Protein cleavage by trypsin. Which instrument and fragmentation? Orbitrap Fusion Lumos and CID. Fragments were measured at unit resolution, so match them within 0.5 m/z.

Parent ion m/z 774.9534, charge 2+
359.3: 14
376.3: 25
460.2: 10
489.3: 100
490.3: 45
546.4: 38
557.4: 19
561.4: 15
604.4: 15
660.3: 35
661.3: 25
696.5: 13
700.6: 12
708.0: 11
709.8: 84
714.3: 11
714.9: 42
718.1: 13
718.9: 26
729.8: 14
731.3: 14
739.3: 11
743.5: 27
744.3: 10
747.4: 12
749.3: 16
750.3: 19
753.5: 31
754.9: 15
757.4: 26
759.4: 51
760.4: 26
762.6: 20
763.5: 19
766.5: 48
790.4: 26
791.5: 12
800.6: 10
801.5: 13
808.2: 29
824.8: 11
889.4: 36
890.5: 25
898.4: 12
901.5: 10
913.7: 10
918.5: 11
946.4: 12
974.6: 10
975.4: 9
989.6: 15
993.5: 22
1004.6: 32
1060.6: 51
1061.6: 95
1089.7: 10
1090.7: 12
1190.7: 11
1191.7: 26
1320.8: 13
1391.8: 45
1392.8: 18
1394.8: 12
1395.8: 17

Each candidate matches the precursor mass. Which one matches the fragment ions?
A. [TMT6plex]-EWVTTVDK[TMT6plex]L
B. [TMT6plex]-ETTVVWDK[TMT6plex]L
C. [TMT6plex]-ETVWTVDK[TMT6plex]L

B, peptide [TMT6plex]-ETTVVWDK[TMT6plex]L. Series b and y, matched ions: 7 for A, 13 for B and 8 for C.

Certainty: near certain, 99%
Assigned peaks: 489.3 is y2, 604.4 is y3, 790.4 is y4, 889.4 is y5, 1089.7 is y7, 1190.7 is y8, 359.3 is b1, 460.2 is b2, 561.4 is b3, 660.3 is b4, 759.4 is b5, 1060.6 is b7, 709.8 is b8++, 490.3 is y2 M+1, 760.4 is b5 M+1, 791.5 is y4 M+1, 890.5 is y5 M+1